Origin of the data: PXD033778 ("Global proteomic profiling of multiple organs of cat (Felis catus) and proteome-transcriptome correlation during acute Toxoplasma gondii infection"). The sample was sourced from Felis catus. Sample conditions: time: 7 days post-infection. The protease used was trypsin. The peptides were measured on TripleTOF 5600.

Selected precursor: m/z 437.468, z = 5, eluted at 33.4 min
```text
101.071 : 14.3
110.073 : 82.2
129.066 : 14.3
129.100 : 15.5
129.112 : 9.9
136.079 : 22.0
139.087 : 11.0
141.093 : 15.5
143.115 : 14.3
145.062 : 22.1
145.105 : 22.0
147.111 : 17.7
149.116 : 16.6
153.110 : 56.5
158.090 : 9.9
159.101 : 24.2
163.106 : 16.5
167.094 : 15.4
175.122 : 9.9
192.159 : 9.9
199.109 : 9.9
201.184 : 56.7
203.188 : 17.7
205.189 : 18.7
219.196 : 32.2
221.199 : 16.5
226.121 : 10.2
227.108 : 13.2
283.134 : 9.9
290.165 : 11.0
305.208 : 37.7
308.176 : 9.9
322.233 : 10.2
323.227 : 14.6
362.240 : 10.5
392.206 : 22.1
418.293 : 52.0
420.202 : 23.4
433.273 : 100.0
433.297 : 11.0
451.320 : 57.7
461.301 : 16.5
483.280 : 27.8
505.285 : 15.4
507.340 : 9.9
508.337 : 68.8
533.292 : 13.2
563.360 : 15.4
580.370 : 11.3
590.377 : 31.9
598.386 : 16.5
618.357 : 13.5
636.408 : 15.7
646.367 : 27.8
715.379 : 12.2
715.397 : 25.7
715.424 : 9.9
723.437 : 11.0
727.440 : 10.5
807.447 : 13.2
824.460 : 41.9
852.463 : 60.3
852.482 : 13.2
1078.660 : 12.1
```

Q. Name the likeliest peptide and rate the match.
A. [+304.2054]-QPQGHLLLIGVSGAGK[+304.2054]
Confidence: near certain, 99%

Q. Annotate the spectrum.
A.
ion	m/z
b1	433.273
Imm-H	110.073
y2	508.337
b5	852.463
y1	451.320
int(PQGHLL)	646.367
b6++	483.280
b4	715.397
int(PQGH)	420.202
y4	636.408
Imm-Q	101.071
y5	723.437

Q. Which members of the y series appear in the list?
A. y1, y2, y4 and y5.

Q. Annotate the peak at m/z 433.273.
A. m/z 433.273 is labelled b1, which refers to the first residue (Q), charge 1+.